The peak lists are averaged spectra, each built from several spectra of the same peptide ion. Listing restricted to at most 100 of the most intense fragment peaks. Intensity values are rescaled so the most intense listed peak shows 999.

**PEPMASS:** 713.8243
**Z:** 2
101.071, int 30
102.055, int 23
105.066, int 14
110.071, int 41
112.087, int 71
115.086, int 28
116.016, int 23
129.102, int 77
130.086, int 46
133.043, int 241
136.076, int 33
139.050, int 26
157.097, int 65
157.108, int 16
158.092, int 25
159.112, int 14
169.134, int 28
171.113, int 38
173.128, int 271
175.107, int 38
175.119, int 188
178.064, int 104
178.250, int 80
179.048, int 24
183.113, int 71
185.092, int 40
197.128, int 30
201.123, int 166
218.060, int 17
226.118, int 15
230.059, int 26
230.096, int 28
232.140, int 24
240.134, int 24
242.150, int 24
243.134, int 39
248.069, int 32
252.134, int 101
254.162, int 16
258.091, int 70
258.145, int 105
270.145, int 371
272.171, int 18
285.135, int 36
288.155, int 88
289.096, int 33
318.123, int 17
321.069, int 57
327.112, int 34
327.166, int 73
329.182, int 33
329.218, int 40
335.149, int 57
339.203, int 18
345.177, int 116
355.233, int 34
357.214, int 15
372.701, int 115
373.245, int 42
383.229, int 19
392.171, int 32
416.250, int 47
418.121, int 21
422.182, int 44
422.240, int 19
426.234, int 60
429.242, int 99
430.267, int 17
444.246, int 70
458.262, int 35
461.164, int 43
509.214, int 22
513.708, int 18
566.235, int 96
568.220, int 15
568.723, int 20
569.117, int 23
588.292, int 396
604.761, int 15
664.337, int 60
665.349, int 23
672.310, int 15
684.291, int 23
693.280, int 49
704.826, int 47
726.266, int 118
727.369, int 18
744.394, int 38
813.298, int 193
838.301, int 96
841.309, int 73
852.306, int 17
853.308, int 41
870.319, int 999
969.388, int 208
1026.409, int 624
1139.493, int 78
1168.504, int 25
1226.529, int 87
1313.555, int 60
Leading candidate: ISSLGVGSC[Carbamidomethyl]GSSC[Carbamidomethyl]R, firm, 99%
Modifications: carbamidomethylation on C9 and carbamidomethylation on C13; Elemental formula: C54H95N19O22S2; Calculated monoisotopic mass: 1425.6340 Da; Share of listed intensity explained: 63%; Species: Homo sapiens
Matched peaks: 870.319 is y8, 1026.409 is y10, 270.145 is b3-H2O, 173.128 is a2, 133.043 is immonium C(cam), 969.388 is y9, 813.298 is y7, 175.119 is y1, 201.123 is b2, 726.266 is y6, 345.177 is SSLG internal, 258.145 is SLG internal, 566.235 is y5, 288.155 is b3, 1226.529 is y12, 1139.493 is y11, 129.102 is GV-CO internal, 112.087 is immonium R-NH3, 183.113 is b2-H2O, 157.097 is GV internal, 1313.555 is y13, 335.149 is y2, 422.182 is y3, 171.113 is LG internal, 458.262 is b5, 248.069 is SC[Carbamidomethyl] internal, 230.059 is SC[Carbamidomethyl]-H2O internal, 158.092 is y1-NH3, 240.134 is SLG-H2O internal, 509.214 is y4, 383.229 is b4-H2O, 513.708 is y10²⁺, 430.267 is a5, 318.123 is y2-NH3, 852.306 is y8-H2O, 218.060 is C[Carbamidomethyl]G internal, 157.108 is y1-H2O, 604.761 is y12-H2O²⁺, 357.214 is SLGV internal

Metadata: This one is from Homo sapiens. Tandem mass spectra were obtained by HCD.